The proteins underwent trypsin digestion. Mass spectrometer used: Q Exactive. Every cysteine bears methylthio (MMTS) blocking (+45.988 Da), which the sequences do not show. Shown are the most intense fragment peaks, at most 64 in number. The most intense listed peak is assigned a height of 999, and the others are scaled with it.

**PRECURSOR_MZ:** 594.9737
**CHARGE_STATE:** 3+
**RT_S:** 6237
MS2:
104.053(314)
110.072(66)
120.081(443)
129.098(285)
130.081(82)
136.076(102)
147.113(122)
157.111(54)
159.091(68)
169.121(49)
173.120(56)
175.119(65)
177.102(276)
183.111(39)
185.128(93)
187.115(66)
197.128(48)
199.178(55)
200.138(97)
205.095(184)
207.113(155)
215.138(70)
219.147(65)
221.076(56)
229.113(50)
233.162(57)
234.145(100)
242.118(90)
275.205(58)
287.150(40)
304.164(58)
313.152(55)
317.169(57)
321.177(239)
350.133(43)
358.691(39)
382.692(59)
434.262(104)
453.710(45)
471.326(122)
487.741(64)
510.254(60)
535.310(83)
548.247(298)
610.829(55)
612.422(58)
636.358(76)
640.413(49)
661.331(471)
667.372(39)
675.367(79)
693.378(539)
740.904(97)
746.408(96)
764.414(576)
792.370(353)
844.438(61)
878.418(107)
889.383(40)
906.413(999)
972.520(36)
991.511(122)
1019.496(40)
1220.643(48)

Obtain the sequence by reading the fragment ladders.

Precursor: m/z 594.9737; charge: 3+; neutral mass: 1781.899 Da.

y series (read from the C-terminus; start 19.018, water plus a proton):
y1 147.113: +128.095 = K
y2 234.145: +87.032 = S
y3 321.177: +87.032 = S
y4 434.262: +113.085 = L/I
y5 535.310: +101.048 = T
y6 636.358: +101.048 = T
y7 693.378: +57.020 = G
y8 764.414: +71.036 = A
Last y -> MH+ (whole peptide): 1018.49 = residues not identified by this step

From the N-terminus, the b series, with one proton (1.007) as its origin:
b 548.247: +547.240 = residues not identified by this step
b 661.331: +113.084 = L/I
b 792.370: +131.039 = M
b 906.413: +114.043 = N
b 1019.496: +113.083 = L/I

From these steps alone: (547.240 Da)LMNLAGTTLSSK. Read L as L or I.

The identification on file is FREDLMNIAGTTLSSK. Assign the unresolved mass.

547.240 = FRED (calculated 547.239)
The whole peptide comes to 1781.898 Da, against 1781.899 measured.

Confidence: almost certain
Interpreted peaks: 906.413 b7; 764.414 y8; 693.378 y7; 661.331 b5; 120.081 immonium F; 792.370 b6; 104.053 immonium M; 548.247 b4; 321.177 y3; 147.113 y1; 878.418 a7; 434.262 y4; 234.145 y2; 746.408 y8-H2O; 185.128 int(IA); 535.310 y5; 675.367 y7-H2O; 636.358 y6; 215.138 int(TL); 510.254 b8 2+; 197.128 int(TL-H2O); 453.710 b7 2+; 889.383 b7-NH3; 287.150 b2-NH3; 1019.496 b8